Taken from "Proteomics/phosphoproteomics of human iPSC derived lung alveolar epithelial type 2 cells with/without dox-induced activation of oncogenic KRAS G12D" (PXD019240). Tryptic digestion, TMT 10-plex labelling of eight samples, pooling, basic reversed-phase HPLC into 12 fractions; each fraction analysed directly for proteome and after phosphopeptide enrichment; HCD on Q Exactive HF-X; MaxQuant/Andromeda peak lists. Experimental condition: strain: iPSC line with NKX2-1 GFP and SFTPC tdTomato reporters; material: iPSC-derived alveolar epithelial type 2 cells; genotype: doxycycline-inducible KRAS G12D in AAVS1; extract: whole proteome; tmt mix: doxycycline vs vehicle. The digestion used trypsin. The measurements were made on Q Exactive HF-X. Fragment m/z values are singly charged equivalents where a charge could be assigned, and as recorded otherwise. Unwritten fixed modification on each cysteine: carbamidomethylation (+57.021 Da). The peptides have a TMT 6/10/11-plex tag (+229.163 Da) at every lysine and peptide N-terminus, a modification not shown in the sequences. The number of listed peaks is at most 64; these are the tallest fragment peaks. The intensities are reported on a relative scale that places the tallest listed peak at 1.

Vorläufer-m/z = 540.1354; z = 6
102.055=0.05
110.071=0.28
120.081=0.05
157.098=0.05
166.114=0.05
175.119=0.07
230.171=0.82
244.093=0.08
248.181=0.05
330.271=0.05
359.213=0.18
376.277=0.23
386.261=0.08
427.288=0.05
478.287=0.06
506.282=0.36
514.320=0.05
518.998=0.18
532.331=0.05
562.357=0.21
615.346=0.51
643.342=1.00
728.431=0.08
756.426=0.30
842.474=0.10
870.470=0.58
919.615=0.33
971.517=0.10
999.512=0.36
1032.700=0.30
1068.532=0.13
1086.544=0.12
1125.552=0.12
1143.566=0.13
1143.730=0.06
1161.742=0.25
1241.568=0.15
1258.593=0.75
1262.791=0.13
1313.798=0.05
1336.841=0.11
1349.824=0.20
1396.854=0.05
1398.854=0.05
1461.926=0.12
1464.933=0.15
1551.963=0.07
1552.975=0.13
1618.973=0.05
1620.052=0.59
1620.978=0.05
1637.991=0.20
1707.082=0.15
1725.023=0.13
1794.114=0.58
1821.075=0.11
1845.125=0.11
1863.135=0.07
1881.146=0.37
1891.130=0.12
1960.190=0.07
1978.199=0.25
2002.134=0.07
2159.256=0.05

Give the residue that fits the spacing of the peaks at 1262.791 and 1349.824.
A difference of 87.033 is observed; it matches serine (S), residue mass 87.032.

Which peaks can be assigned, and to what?
  102.055 imm E
  110.071 imm H
  120.081 imm F
  230.171 whole tag
  244.093 NE internal
  359.213 b1+
  376.277 y1+
  478.287 a2+
  506.282 b2+
  514.320 SSK-H2O internal
  532.331 SSK internal
  562.357 y2+
  615.346 a3+
  643.342 b3+
  728.431 a4+
  756.426 b4+
  842.474 a5+
  870.470 b5+
  919.615 y3+
  971.517 a6+
  999.512 b6+
  1032.700 y4+
  1068.532 b7-H2O+
  1086.544 b7+
  1125.552 b8-H2O+
  1143.566 b8+
  1143.730 y5-H2O+
  1161.742 y5+
  1241.568 b9-NH3+
  1258.593 b9+
  1262.791 y6+
  1349.824 y7+
  1707.082 y8+
  1794.114 y9+
  1863.135 y10-H2O+
  1881.146 y10+
  1960.190 y11-H2O+
  1978.199 y11+

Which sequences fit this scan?
EFHLNESGDPSSKSTEIKWK
Chance of being right: 99%

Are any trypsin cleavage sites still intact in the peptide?
missed=2; after K13 and K18.